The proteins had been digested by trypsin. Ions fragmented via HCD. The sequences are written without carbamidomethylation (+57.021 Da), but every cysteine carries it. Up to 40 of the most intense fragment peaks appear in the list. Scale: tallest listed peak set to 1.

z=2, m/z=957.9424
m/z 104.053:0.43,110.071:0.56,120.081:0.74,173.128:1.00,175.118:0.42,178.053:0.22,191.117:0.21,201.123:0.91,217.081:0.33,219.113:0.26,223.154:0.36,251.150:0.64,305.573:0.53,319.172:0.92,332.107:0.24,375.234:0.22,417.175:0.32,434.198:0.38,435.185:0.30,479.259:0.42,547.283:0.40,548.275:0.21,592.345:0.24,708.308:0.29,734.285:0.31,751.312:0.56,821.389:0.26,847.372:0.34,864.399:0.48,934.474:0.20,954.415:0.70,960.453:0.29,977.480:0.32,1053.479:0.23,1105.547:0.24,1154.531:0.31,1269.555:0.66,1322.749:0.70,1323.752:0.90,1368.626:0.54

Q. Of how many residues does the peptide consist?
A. 16 residues in total.

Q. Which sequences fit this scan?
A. SLMSEDFQLLCR[Deamidated]DGSR
Confidence: 0.85

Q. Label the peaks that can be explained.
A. 173.13 -> a2 | 319.17 -> y3 | 201.12 -> b2 | 120.08 -> F immonium | 751.31 -> y6 | 864.40 -> y7 | 104.05 -> M immonium | 175.12 -> y1 | 434.20 -> y4 | 847.37 -> y7-NH3 | 217.08 -> int. SE | 417.18 -> y4-NH3 | 977.48 -> y8 | 734.29 -> y6-NH3 | 960.45 -> y8-NH3 | 1105.55 -> y9 | 332.11 -> int. SED